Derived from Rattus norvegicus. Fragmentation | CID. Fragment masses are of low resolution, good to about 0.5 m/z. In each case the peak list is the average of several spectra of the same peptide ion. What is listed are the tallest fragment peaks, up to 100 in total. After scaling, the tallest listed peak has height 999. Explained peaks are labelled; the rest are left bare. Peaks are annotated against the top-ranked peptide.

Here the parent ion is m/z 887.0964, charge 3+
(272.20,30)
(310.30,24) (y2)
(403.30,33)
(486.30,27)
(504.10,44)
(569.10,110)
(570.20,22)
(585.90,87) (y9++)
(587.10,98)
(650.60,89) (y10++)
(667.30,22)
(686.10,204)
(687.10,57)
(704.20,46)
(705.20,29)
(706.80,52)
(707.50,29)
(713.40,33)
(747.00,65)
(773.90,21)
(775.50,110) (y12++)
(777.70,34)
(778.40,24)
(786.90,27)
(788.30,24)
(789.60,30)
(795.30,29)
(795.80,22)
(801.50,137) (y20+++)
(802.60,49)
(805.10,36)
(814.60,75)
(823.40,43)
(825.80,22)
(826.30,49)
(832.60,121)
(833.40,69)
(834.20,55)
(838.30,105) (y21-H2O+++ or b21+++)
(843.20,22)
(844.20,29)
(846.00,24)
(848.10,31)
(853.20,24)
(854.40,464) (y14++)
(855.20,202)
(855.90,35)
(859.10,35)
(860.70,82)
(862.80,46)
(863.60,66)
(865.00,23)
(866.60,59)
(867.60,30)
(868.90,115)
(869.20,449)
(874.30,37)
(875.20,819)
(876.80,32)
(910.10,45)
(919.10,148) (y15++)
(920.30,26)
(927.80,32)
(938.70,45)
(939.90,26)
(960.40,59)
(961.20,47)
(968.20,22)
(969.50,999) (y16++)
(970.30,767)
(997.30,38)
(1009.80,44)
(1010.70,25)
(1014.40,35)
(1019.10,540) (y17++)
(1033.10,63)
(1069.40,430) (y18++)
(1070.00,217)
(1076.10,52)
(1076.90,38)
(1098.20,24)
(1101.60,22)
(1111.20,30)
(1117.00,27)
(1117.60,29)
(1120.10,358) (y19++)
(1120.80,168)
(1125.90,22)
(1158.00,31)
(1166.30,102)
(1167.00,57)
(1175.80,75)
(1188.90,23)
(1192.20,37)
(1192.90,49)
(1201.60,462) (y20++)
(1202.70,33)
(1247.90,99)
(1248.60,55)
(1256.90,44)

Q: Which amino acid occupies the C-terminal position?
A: Lysine, K.

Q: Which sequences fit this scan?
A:
1) EQYTTVTEGTHIERPENQHVYK	almost certain, 99%